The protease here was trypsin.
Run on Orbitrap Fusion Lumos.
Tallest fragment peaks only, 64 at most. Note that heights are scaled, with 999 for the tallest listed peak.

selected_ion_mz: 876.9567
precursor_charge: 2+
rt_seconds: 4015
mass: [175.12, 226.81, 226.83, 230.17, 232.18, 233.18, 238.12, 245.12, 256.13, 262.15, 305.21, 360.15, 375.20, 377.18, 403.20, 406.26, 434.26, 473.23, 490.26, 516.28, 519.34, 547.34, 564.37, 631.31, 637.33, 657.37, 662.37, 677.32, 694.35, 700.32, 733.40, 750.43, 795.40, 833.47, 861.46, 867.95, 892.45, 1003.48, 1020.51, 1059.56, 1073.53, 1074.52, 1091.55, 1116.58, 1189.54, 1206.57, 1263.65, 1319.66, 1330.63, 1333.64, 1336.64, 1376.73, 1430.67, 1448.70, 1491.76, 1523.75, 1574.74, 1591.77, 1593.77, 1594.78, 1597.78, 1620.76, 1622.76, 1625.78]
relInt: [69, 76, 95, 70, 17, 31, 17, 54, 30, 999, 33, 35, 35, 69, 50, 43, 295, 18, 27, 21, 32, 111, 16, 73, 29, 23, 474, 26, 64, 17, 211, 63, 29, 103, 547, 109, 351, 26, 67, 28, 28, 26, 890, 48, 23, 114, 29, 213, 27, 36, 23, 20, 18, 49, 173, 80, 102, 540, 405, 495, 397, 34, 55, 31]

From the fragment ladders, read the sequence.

The precursor's neutral mass is 1751.899 Da, given m/z 876.9567 and charge 2+.

Starting from water plus a proton (19.018), the y series reads from the C-terminus:
y1 175.12: +156.10 = R
y2 262.15: +87.03 = S
y3 377.18: +115.03 = D
y4 490.26: +113.08 = L/I
y5 637.33: +147.07 = F
y6 694.35: +57.02 = G
y7 795.40: +101.05 = T
y8 892.45: +97.05 = P
y9 1020.51: +128.06 = Q
y10 1091.55: +71.04 = A
y11 1206.57: +115.02 = D
y12 1319.66: +113.09 = L/I
The gap from the last y ion to the whole peptide (MH+) is 433.25, which corresponds to E with the terminal +304.21

With a proton (1.007) as the starting point, the b ladder from the N-terminus reads:
b1 434.26: +433.25 = E with the terminal +304.21
b2 547.34: +113.08 = L/I
b3 662.37: +115.03 = D
b4 733.40: +71.03 = A
b5 861.46: +128.06 = Q
b7 1059.56: +198.10 = possibly P + T
b8 1116.58: +57.02 = G
b9 1263.65: +147.07 = F
b10 1376.73: +113.08 = L/I
b11 1491.76: +115.03 = D
MH+ minus water minus the last b ion: 243.14 = possibly R + S

Spectrum assigned to [TMTpro]-ELDAQPTGFLDSR (calc. 1751.901 Da). The ladders do not distinguish L from I.

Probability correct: 99%
Assignments: 175.12 (y1); 262.15 (y2); 377.18 (y3); 490.26 (y4); 637.33 (y5); 694.35 (y6); 795.40 (y7); 892.45 (y8); 1020.51 (y9); 1091.55 (y10); 1206.57 (y11); 1319.66 (y12); 434.26 (b1); 547.34 (b2); 662.37 (b3); 733.40 (b4); 861.46 (b5); 1059.56 (b7); 1116.58 (b8); 1263.65 (b9); 1376.73 (b10); 1491.76 (b11); 245.12 (y2-NH3); 360.15 (y3-NH3); 473.23 (y4-NH3); 677.32 (y6-NH3); 1003.48 (y9-NH3); 1073.53 (y10-H2O); 1074.52 (y10-NH3); 1189.54 (y11-NH3); 406.26 (a1); 519.34 (a2); 833.47 (a5); 867.95 (precursor-H2O^2); 238.12 (internal-PTG-H2O); 256.13 (internal-PTG); 403.20 (internal-PTGF); 516.28 (internal-PTGFL); 631.31 (internal-PTGFLD); 305.21 (tag ion)